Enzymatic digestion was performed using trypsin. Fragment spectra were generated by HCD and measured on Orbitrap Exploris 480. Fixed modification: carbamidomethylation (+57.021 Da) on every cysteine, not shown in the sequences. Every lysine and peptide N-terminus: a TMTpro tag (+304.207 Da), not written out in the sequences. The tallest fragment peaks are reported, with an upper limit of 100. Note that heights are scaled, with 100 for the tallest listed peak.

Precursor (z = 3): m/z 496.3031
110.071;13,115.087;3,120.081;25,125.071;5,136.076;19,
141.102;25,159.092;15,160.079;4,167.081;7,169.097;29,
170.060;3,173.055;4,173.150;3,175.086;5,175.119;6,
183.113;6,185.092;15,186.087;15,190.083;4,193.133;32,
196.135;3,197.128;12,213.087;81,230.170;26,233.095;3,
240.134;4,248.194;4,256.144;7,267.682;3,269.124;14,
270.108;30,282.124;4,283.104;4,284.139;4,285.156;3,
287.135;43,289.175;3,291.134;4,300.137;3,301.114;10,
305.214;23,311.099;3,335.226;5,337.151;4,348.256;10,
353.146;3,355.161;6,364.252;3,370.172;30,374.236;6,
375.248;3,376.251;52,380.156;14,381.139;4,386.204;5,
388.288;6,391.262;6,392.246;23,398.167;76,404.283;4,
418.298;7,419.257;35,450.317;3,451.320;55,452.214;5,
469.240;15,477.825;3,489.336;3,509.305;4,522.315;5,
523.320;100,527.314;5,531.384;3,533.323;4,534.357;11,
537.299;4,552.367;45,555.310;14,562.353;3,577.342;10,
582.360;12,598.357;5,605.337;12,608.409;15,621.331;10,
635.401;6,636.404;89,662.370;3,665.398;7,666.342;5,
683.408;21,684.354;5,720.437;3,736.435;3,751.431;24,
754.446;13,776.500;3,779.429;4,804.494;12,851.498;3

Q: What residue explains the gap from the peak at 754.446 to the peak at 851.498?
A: They sit 97.052 apart, and that matches proline (P) (residue mass 97.053).

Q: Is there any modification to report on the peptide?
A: No modification to report.

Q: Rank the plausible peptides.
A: AFLPAMTK 0.99

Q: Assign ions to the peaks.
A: F immonium (120.081), y2-H2O++ (267.682), internal-PAM (300.137), cleaved tag (305.214), a1 (348.256), b1 (376.251), y1 (451.320), b2 (523.320), y2-H2O (534.357), y2 (552.367), a3 (608.409), b3 (636.404), y3-H2O (665.398), y3 (683.408), y4-H2O (736.435), y4 (754.446), a5 (776.500), b5 (804.494), y5 (851.498)